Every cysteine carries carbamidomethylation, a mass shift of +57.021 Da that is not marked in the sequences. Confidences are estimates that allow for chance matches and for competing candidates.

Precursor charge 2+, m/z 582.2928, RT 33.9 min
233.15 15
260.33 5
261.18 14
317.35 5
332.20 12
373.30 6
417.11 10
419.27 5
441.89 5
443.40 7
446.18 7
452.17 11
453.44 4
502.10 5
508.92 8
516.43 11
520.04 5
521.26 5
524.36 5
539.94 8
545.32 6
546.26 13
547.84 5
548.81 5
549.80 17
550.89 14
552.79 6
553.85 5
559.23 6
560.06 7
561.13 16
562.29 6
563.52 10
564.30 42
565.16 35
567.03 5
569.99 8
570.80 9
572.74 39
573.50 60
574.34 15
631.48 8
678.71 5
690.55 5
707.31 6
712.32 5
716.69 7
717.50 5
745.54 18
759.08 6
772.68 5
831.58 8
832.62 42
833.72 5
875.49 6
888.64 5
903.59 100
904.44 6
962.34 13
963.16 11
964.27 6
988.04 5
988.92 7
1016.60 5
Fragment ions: 516.43: y4+, 631.48: y5+ +D, 745.54: y6+ +N, 373.30: y6++, 832.62: y7+ +S, 417.11: y7++, 903.59: y8+ +A, 1016.60: y9+ +L, 508.92: y9++, 261.18: b2+ +FL, 332.20: b3+ +A, 573.50: p-H2O++, 833.72: y7+ isotope, 904.44: y8+ isotope
Call: FLASNDNNLR (prob. 99%)
Mods: none; Molecular formula: C49H78N16O17; Theoretical neutral mass: 1162.5731 Da; Precursor error: -1.8 ppm; From protein: AP-1 complex subunit gamma (Tb04.5E12.910, Q580A4); Position in protein: 317-326; Species: Trypanosoma brucei; Observed mass: 1162.571 Da; Order taken from the database: N7-R10

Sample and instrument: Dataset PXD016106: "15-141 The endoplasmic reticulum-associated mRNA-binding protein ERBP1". Sample from Trypanosoma brucei. Sample details: material: bloodstream-form cells, affinity-purified protein complexes; extract: tandem affinity purification eluate. Enzymatic digestion was performed using trypsin. Spectra from LTQ Orbitrap, fragmentation method CID. Fragment tolerance: 0.5 m/z.